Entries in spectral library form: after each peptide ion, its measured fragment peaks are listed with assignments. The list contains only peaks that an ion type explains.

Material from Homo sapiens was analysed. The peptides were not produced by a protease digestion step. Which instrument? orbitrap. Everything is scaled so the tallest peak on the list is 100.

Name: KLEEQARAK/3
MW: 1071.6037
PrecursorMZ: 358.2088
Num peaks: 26
84.045 12 imm E-H2O
84.082 100 imm K-NH3
86.097 18 imm L/I
101.072 3 imm Q
102.056 8 imm E
129.103 29 y1-H2O
130.087 4 y1-NH3
147.113 4 y1
215.140 13 int LE-CO
225.161 3 b2-NH3
242.187 2 b2
243.135 8 int LE
374.253 5 y3
428.265 3 y4-NH3
445.290 17 y4
483.250 2 b4-NH3
556.324 9 y5-NH3
573.349 15 y5
684.379 12 y6-H2O
702.393 30 y6
813.431 23 y7-H2O
831.436 28 y7
838.446 4 b7-NH3
927.495 10 y8-NH3
944.521 43 y8
1072.619 12 parent
Est. probability: 99%

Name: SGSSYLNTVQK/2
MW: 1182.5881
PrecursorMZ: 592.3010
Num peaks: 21
84.081 41 imm K-NH3
86.097 16 imm L/I
101.072 11 imm Q
117.066 11 a2
129.102 67 y1-H2O
130.087 16 y1-NH3
136.076 54 imm Y
145.061 44 b2
147.113 43 y1
173.129 10 int TV-CO
201.123 10 int TV
214.083 16 b3-H2O
232.093 36 b3
275.171 20 y2
301.114 35 b4-H2O
374.241 12 y3
475.288 16 y4
589.330 94 y5
702.414 88 y6
865.478 100 y7
952.511 70 y8
Est. probability: 99%

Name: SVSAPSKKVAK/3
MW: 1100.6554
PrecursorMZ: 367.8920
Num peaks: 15
84.082 10 imm K-NH3
129.103 21 y1-H2O
130.087 4 y1-NH3
147.113 6 y1
159.077 10 int SA
159.113 94 y3++
187.108 13 b2
218.151 2 y2
611.389 3 int PSKKVA
660.442 8 y6
739.482 22 y7-H2O
757.496 100 y7
828.530 6 y8
897.552 7 y9-H2O
915.562 26 y9
Est. probability: 99%